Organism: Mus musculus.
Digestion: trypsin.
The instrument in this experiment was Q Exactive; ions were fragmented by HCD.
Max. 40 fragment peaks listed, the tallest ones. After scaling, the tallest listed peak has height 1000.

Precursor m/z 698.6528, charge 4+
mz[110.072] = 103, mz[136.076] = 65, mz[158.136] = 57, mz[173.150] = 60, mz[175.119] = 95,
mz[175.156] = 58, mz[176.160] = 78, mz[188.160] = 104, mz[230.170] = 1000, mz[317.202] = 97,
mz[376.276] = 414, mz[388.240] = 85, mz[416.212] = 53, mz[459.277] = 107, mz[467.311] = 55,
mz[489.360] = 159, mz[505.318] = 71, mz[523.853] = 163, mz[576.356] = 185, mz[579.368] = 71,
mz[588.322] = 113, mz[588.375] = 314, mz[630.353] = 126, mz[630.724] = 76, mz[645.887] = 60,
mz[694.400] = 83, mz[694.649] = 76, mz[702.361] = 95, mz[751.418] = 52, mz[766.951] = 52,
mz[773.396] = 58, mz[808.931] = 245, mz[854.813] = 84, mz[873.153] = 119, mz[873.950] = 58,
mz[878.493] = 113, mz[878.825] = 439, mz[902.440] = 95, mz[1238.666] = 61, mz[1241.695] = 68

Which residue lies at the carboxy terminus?
Lysine, symbol K.

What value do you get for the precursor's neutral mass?
2790.582 Da = 4 × (m/z − 1.00728).

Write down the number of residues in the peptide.
Its length is 17 residues.

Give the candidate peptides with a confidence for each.
(tmt)-SAAENAEK(tmt)IEDELK(tmt)AEK(tmt)
Reliability: 99%

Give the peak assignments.
y(1) 376.276 | y(2) 505.318 | y(3) 576.356 | y(4)(2+) 467.311 | y(5)(2+) 523.853 | y(6)(2+) 588.375 | y(7)(2+) 645.887 | y(9)(2+) 766.951 | y(10)(3+) 630.724 | b(1) 317.202 | b(2) 388.240 | b(3) 459.277 | b(4) 588.322 | b(5) 702.361 | b(6) 773.396 | b(7) 902.440 | b(8)(2+) 630.353 | b(10)(2+) 751.418 | b(11)(2+) 808.931 | y(6)-H2O(2+) 579.368 | b(8)-H2O 1241.695 | prec-NH3(4+) 694.400 | tag ion 230.170 | prec-NH3(4+) 13C 694.649

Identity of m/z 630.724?
The signal at m/z 630.724 is annotated y(10)(3+): the last 10 residues (KIEDELKAEK), charge 3+.

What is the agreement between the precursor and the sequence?
Calculated m/z: 698.6519; error: +1.2 ppm.

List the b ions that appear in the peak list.
b1, b2, b3, b4, b5, b6, b7, b8, b10 and b11.

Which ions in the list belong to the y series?
y1, y2, y3, y4, y5, y6, y7, y9 and y10.